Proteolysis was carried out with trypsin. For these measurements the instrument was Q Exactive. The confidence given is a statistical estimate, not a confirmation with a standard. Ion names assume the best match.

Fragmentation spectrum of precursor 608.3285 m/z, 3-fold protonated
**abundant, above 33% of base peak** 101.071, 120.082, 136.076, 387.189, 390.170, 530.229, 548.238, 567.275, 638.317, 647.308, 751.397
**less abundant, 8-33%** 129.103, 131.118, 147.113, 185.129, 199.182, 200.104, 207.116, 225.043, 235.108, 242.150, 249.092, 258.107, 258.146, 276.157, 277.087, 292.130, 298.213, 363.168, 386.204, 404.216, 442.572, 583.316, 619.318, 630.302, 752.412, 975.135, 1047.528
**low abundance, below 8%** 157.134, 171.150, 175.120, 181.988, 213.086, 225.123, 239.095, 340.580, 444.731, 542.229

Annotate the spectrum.
m/z 147.113: y1
m/z 276.157: y2
m/z 404.216: y3
m/z 567.275: y4
m/z 638.317: y5
m/z 751.397: y6
m/z 277.087: b2
m/z 390.170: b3
m/z 548.238: b5
m/z 647.308: b6
m/z 129.103: y1-H2O
m/z 258.146: y2-H2O
m/z 386.204: y3-H2O
m/z 387.189: y3-NH3
m/z 213.086: b2-CH4SO
m/z 530.229: b5-H2O
m/z 249.092: a2
m/z 619.318: a6
m/z 157.134: internal AL-CO
m/z 185.129: internal AL
m/z 200.104: internal QA
m/z 235.108: internal AY
m/z 242.150: internal IQ
m/z 258.107: internal QE
m/z 292.130: internal YQ
m/z 298.213: internal ALI
m/z 363.168: internal AYQ
m/z 101.071: Imm-Q
m/z 136.076: Imm-Y

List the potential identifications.
M(+15.99)ELSAVIQALIAYQEK
Assignment confidence: 99%
Not ruled out: none

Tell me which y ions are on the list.
y1, y2, y3, y4, y5 and y6.

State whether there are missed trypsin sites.
The peptide contains none.

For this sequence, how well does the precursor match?
Computed m/z 608.3255, giving +5.0 ppm error.